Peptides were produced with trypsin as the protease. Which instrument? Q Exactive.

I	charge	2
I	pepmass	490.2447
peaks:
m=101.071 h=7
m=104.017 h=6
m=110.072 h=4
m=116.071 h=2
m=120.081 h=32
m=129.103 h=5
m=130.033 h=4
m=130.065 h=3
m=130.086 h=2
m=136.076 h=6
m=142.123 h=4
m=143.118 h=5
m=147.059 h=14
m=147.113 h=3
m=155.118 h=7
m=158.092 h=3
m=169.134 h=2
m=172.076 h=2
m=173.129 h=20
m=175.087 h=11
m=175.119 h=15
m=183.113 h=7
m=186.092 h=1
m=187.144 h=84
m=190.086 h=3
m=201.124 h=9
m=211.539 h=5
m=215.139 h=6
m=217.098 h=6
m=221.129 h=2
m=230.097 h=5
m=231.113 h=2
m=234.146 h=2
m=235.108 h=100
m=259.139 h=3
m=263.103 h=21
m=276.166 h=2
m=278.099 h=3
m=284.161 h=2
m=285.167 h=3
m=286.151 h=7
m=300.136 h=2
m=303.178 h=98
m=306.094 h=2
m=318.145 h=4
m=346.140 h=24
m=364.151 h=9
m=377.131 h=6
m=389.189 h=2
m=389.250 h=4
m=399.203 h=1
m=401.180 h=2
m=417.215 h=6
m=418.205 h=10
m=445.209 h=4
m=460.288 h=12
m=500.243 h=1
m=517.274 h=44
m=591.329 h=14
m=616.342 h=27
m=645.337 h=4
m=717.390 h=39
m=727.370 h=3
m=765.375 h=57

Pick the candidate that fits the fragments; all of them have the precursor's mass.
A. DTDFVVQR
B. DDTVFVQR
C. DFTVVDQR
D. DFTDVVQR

Select C (DFTVVDQR). b and y ions matched: 2 for A, 2 for B, 9 for C and 6 for D.

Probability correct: 99%
Fragment annotation: 101.071 -> immonium Q; 120.081 -> immonium F; 158.092 -> y1-NH3; 173.129 -> internal-TV-CO; 175.119 -> y1; 183.113 -> internal-TV-H2O; 201.124 -> internal-TV; 235.108 -> a2; 259.139 -> y4 2+; 263.103 -> b2; 285.167 -> y2-H2O; 286.151 -> y2-NH3; 303.178 -> y2; 346.140 -> b3-H2O; 364.151 -> b3; 401.180 -> y3-NH3; 418.205 -> y3; 445.209 -> b4-H2O; 500.243 -> y4-NH3; 517.274 -> y4; 616.342 -> y5; 717.390 -> y6